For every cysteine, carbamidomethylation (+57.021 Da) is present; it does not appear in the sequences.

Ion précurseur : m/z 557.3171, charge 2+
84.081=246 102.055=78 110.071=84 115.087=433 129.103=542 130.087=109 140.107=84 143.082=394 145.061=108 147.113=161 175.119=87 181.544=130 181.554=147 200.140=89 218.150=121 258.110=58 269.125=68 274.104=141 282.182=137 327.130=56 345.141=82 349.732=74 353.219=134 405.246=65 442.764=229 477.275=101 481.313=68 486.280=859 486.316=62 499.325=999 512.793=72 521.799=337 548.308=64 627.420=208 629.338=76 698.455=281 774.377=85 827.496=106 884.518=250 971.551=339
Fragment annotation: 147.113 y1 +K | 218.150 y2 +A | 499.325 y4 +PK(+56.03) | 627.420 y5 +K | 698.455 y6 +A | 349.732 y6^2+ | 827.496 y7 +E | 884.518 y8 +G | 442.764 y8^2+ | 971.551 y9 +S | 486.280 y9^2+ | 521.799 y10^2+ +A | 143.082 b2 +AA | 129.103 y1-H2O | 130.087 y1-NH3 | 200.140 y2-H2O | 481.313 y4-H2O | 405.246 y7-H2O^2+ | 477.275 y9-H2O^2+ | 512.793 y10-H2O^2+ | 269.125 b4-H2O | 115.087 a2 | 548.308 precursor-H2O^2+ | 145.061 int SG | 258.110 int GEA | 274.104 int SGE | 282.182 int PK(+56.03) | 345.141 int ASGE | 353.219 int PK(+56.03)A | 84.081 imm K-NH3 | 102.055 imm E
Peptide call: AASGEAKPK(+56.03)AK (0.85)
Mods: propionylation on K9
Formula: C48H84N14O16
Calculated monoisotopic mass: 1112.6190 Da
Mass error: +0.6 ppm
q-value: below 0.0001
Measured neutral mass: 1112.620 Da

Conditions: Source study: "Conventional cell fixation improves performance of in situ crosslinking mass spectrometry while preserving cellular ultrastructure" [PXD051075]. The study covers Escherichia coli and Homo sapiens. Recorded for this sample: strain: A549; material: cells; treatment: no fixation; dose: 1 mM labeling reagent; time: 30 min labeling; medium: Ham's F-12K with 10% FBS. Cleaved with trypsin. Mass spectrometer Orbitrap Eclipse, fragmentation HCD.